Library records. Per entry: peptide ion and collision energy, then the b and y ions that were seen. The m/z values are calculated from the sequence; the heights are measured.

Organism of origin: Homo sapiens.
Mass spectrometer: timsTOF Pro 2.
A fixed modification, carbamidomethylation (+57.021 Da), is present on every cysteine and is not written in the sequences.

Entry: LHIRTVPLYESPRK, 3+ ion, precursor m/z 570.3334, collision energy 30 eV
308.674 (32) <y5++>
311.195 (35) <b5++>
360.729 (42) <b6++>
364.234 (32) <b3+>
390.206 (44) <y6++>
400.267 (32) <y3+>
409.256 (86) <b7++>
465.798 (43) <b8++>
487.299 (73) <y4+>
495.274 (43) <y8++>
520.335 (9) <b4+>
547.329 (25) <b9++>
595.332 (37) <y10++>
611.851 (12) <b10++>
616.341 (71) <y5+>
621.383 (16) <b5+>
673.383 (36) <y11++>
720.452 (97) <b6+>
729.925 (42) <y12++>
779.405 (100) <y6+>
781.944 (27) <b13++>
798.454 (30) <y13++>
817.504 (19) <b7+>
892.489 (31) <y7+>
930.588 (25) <b8+>
989.541 (24) <y8+>
1093.652 (9) <b9+>
1189.658 (15) <y10+>

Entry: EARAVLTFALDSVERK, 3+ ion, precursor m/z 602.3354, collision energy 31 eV
309.682 (56) <y5++>
367.196 (22) <y6++>
371.216 (34) <b7++>
423.738 (20) <y7++>
428.225 (30) <b4+>
432.257 (46) <y3+>
444.751 (34) <b8++>
459.256 (31) <y8++>
480.269 (26) <b9++>
527.294 (31) <b5+>
531.325 (18) <y4+>
532.790 (31) <y9++>
594.325 (6) <b11++>
618.357 (28) <y5+>
639.856 (48) <y11++>
640.378 (40) <b6+>
687.375 (30) <b13++>
724.909 (12) <y13++>
733.384 (97) <y6+>
741.425 (51) <b7+>
829.947 (27) <b15++>
846.468 (100) <y7+>
888.494 (29) <b8+>
917.505 (25) <y8+>
959.531 (40) <b9+>
1064.573 (22) <y9+>
1072.615 (21) <b10+>
1165.621 (6) <y10+>
1187.642 (18) <b11+>
1274.674 (19) <b12+>

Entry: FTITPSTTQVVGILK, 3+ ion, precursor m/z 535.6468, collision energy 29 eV
260.197 (71) <y2+>
362.207 (31) <b3+>
378.753 (81) <y7++>
429.276 (54) <y8++>
430.302 (100) <y4+>
463.255 (60) <b4+>
529.371 (78) <y5+>
622.366 (53) <y12++>
628.439 (79) <y6+>
647.340 (45) <b6+>
748.388 (6) <b7+>
756.498 (49) <y7+>
857.545 (39) <y8+>
958.593 (74) <y9+>
977.494 (25) <b9+>
1142.678 (38) <y11+>

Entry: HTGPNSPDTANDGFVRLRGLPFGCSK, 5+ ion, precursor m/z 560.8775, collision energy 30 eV
234.145 (27) <y2+>
239.114 (32) <b2+>
296.135 (59) <b3+>
348.163 (35) <y6++>
393.188 (18) <b4+>
394.175 (33) <y3+>
451.197 (15) <y4+>
507.231 (100) <b5+>
594.263 (44) <b6+>
598.265 (22) <y5+>
691.316 (13) <b7+>
695.318 (21) <y6+>
695.393 (24) <y12++>
797.438 (36) <y14++>
806.343 (14) <b8+>
808.402 (22) <y7+>
865.424 (31) <y8+>
911.973 (19) <y16++>
947.491 (27) <y17++>
968.475 (22) <b18++>
998.015 (34) <y18++>
1055.529 (33) <y19++>
1104.055 (25) <y20++>

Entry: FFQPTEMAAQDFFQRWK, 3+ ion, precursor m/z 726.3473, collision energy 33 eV
295.144 (13) <b2+>
333.192 (14) <y2+>
423.203 (11) <b3+>
489.293 (9) <y3+>
613.309 (16) <y9++>
617.352 (5) <y4+>
648.828 (1) <y10++>
714.348 (20) <y11++>
764.420 (10) <y5+>
778.869 (16) <y12++>
829.393 (20) <y13++>
877.920 (100) <y14++>
881.386 (7) <b7+>
911.489 (11) <y6+>
941.949 (30) <y15++>
952.423 (12) <b8+>
1015.483 (11) <y16++>
1015.965 (13) <b16++>
1023.460 (14) <b9+>
1026.516 (17) <y7+>
1154.574 (6) <y8+>
1225.611 (7) <y9+>
1266.546 (9) <b11+>
1296.648 (8) <y10+>

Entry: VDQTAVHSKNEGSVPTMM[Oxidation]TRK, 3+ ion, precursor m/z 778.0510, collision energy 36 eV
276.152 (11) <y4++>
343.161 (20) <b3+>
440.723 (30) <y7++>
444.209 (18) <b4+>
490.257 (42) <y8++>
540.775 (17) <b10++>
562.284 (19) <y10++>
605.297 (16) <b11++>
626.805 (24) <y11++>
677.323 (23) <b13++>
726.857 (25) <b14++>
880.438 (100) <y7+>
979.506 (40) <y8+>
1015.470 (17) <b19++>
1066.538 (19) <y9+>
1080.543 (14) <b10+>
1252.602 (3) <y11+>
1266.607 (4) <b12+>
1353.639 (8) <b13+>
1452.708 (13) <b14+>

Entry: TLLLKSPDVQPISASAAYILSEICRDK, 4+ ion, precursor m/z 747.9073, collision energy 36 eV
328.223 (31) <b3+>
441.307 (15) <b4+>
567.303 (24) <y9++>
578.271 (22) <y4+>
596.850 (40) <b11++>
648.834 (31) <y10++>
656.434 (36) <b6+>
763.388 (32) <y13++>
798.906 (28) <y14++>
842.422 (48) <y15++>
868.514 (26) <b8+>
898.964 (35) <y16++>
907.430 (21) <y7+>
947.491 (100) <y17++>
967.582 (21) <b9+>
1020.514 (26) <y8+>
1095.641 (23) <b10+>
1118.568 (26) <y20++>
1133.598 (39) <y9+>
1167.094 (40) <y21++>
1210.610 (25) <y22++>
1274.657 (51) <y23++>
1296.662 (14) <y10+>
1367.699 (21) <y11+>
1525.768 (14) <y13+>

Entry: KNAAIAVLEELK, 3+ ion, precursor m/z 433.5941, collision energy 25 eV
260.197 (100) <y2+>
385.219 (89) <b4+>
498.303 (73) <b5+>
569.341 (76) <b6+>
576.835 (90) <b11++>
631.366 (29) <y5+>
668.409 (34) <b7+>
730.435 (61) <y6+>

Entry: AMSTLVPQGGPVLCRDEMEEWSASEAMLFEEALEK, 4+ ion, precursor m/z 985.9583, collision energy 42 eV
504.249 (52) <b5+>
589.319 (55) <y5+>
590.800 (55) <y10++>
603.317 (33) <b6+>
718.362 (42) <y6+>
777.871 (100) <y14++>
865.430 (56) <y7+>
935.432 (57) <y16++>
942.471 (13) <b10+>
978.514 (13) <y8+>
999.954 (34) <y17++>
1039.524 (34) <b11+>
1109.555 (31) <y9+>
1180.592 (23) <y10+>
1237.561 (50) <b22++>
1482.156 (40) <b27++>

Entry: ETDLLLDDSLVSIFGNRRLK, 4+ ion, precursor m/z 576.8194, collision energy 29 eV
346.124 (19) <b3+>
445.770 (2) <y7++>
459.209 (14) <b4+>
502.312 (39) <y8++>
545.828 (83) <y9++>
572.293 (26) <b5+>
595.362 (100) <y10++>
651.904 (16) <y11++>
685.377 (17) <b6+>
695.420 (44) <y12++>
752.933 (40) <y13++>
800.404 (9) <b7+>
810.447 (15) <y14++>
866.989 (12) <y15++>
915.431 (16) <b8+>
923.531 (15) <y16++>
1002.463 (8) <b9+>
1115.547 (4) <b10+>

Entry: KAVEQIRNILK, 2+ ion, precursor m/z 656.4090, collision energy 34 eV
428.250 (62) <b4+>
487.324 (100) <y4+>
643.425 (46) <y5+>
669.393 (99) <b6+>
825.494 (66) <b7+>
884.568 (50) <y7+>
939.537 (44) <b8+>
1013.610 (59) <y8+>
1112.679 (44) <y9+>
1165.705 (26) <b10+>
1183.716 (86) <y10+>

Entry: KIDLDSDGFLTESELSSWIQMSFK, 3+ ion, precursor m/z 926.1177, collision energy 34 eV
381.213 (44) <y3+>
613.816 (98) <y10++>
640.312 (47) <y5+>
753.396 (91) <y6+>
832.407 (95) <b15++>
844.405 (74) <b8+>
875.923 (84) <b16++>
919.439 (100) <b17++>
939.476 (34) <y7+>
1026.508 (9) <y8+>
1104.557 (64) <b10+>
1113.540 (79) <y9+>
1226.624 (44) <y10+>
1242.086 (58) <b22++>
1550.722 (56) <b14+>

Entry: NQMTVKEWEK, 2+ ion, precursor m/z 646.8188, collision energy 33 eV
243.109 (77) <b2+>
374.149 (73) <b3+>
462.235 (60) <y3+>
475.197 (67) <b4+>
719.372 (100) <y5+>
818.441 (35) <y6+>
831.403 (27) <b7+>
919.488 (61) <y7+>
1050.529 (50) <y8+>
1146.525 (66) <b9+>

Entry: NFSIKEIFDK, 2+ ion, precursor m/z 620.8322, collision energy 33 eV
262.119 (37) <b2+>
262.140 (22) <y2+>
349.151 (36) <b3+>
409.208 (19) <y3+>
522.292 (30) <y4+>
590.330 (27) <b5+>
651.335 (64) <y5+>
719.372 (29) <b6+>
779.430 (100) <y6+>
832.456 (14) <b7+>
892.514 (46) <y7+>
979.525 (40) <b8+>
979.546 (98) <y8+>
1094.552 (21) <b9+>